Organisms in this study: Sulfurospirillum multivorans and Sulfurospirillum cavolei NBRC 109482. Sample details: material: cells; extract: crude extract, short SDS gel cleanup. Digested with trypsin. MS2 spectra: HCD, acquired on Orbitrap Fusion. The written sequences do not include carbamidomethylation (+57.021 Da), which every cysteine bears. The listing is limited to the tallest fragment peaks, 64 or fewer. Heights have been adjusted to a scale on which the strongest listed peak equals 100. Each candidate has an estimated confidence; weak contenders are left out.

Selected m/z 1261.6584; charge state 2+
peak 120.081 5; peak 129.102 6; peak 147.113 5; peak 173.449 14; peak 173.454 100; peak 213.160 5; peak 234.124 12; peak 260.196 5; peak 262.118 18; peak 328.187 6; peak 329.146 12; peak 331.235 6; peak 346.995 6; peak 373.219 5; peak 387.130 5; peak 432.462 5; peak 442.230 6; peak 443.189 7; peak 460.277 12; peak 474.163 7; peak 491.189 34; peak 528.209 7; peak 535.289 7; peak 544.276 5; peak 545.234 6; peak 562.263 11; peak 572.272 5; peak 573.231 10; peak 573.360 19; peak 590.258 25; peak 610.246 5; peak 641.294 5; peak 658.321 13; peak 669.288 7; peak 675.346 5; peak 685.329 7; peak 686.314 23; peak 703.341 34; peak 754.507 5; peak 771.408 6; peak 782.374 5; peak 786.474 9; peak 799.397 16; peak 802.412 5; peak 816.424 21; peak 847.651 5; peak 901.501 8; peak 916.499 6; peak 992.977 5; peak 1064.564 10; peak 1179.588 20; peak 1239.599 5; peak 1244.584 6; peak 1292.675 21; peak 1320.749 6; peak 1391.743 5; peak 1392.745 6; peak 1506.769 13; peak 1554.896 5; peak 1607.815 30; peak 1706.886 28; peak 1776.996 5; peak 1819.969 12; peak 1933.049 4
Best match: NFNDVLIVTDVLDYDNVIEALK, near certain
Elemental formula: C114H180N26O38
Error: +2.8 ppm
Matched intensity: 64%
Bonds covered: 18 of 21
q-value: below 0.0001
From protein: Bifunctional purine biosynthesis protein PurH (purH, A0AA86AM24)
Observed mass: 2521.302 Da
Order not shown by the fragments: N1-F2, N3-D4, N16-V17
Explained peaks:
120.08 → imm F
129.10 → y1-H2O
147.11 → y1
213.16 → internal VL
234.12 → a2
260.20 → y2
262.12 → b2
328.19 → internal DVL
329.15 → internal NDV
331.24 → y3
442.23 → internal NDVL
460.28 → y4
474.16 → b4-NH3
491.19 → b4
562.26 → a5
573.23 → b5-NH3
573.36 → y5
590.26 → b5
675.35 → a6
685.33 → b6-H2O
686.31 → b6-NH3
703.34 → b6
786.47 → y7
799.40 → b7-NH3
816.42 → b7
901.50 → y8
1064.56 → y9
1179.59 → y10
1292.68 → y11
1391.74 → y12
1392.75 → y12 iso1
1506.77 → y13
1607.82 → y14
1706.89 → y15
1819.97 → y16
1933.05 → y17